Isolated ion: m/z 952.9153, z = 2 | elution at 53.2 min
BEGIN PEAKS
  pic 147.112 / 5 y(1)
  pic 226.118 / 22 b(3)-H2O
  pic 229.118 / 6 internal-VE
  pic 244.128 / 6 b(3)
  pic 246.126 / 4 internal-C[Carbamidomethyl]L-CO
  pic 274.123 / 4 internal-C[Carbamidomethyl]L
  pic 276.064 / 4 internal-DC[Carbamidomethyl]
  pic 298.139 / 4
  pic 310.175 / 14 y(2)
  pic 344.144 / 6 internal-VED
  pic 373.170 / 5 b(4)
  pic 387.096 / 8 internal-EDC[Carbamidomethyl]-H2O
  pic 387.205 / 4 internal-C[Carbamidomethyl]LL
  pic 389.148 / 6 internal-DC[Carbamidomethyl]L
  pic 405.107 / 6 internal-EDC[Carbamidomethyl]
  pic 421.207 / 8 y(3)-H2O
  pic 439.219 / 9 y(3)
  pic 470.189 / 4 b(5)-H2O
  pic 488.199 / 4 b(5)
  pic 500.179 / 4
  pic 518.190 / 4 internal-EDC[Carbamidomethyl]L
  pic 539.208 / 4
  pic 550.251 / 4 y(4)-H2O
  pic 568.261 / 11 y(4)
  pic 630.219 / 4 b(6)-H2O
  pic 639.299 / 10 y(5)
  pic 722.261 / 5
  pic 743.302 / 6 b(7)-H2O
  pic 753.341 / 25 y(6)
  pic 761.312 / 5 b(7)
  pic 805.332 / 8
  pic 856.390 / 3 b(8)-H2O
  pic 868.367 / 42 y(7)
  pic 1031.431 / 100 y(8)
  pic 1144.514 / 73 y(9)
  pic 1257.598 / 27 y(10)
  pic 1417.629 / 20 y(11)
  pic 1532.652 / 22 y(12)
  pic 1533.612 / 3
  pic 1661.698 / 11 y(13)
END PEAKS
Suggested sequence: GSVEDC[Carbamidomethyl]LLYDNAEEYK
Posterior probability: 99%
Modified residues: carbamidomethylation on C6; Matched intensity: 94%; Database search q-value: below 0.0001; From protein: Rieske domain-containing protein (SMACR_07575, A0A8S8ZZE5); Residues: 384-399; Observed mass: 1903.816 Da

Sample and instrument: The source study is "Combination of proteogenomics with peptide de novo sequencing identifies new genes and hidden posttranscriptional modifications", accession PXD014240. Organism(s): Sordaria macrospora. Recorded for this sample: strain: R19027 (wild type); genotype: wild type; genome: PRJNA391581; material: mycelium; time: 7 days; medium: BMM liquid medium; method: trypsin digestion, pH 8. Proteins were proteolysed with trypsin.